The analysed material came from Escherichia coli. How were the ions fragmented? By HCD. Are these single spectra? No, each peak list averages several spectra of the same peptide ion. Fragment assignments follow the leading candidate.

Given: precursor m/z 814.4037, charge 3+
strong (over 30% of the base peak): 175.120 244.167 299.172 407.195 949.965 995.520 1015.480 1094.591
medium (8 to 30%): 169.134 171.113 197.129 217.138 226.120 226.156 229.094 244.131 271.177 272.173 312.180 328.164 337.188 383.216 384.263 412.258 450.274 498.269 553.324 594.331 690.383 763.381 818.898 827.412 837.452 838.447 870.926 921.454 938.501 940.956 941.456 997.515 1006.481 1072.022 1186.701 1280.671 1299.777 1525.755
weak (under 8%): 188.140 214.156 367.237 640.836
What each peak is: y1 +R 175.120, y2 +H 312.180, y3 +A 383.216, y5 +GL 553.324, y6 +H 690.383, y7 +F 837.452, y8 +T 938.501, y9 +G 995.520, y9++ 498.269, y10 +V 1094.591, y11 +W 1280.671, y11++ 640.836, y14 +GGM 1525.755, y14++ 763.381, y15++ +Q 827.412, y16++ +S 870.926, y17++ +T 921.454, y18++ +G 949.965, y19++ +M 1015.480, y20++ +L 1072.022, b2 +IG 171.113, b3 +Q 299.172, b4 +L 412.258, y15-NH3++ 818.898, y18-H2O++ 940.956, y18-NH3++ 941.456, y19-H2O++ 1006.481, a3 271.177, a4 384.263, y7 M+1 838.447
Candidate: IGQLMGTSQGGMWVGTFHGLAHR
Certainty: 0.99
Mods: none; Formula: C107H165N33O29S2; Theoretical neutral mass: 2440.1892 Da; Share of listed intensity explained: 67%; Bonds covered: 18 of 22; Protein: DNA helicase II (uvrD, P03018); Order not shown by the fragments: I1-G2, G10-M12, G19-L20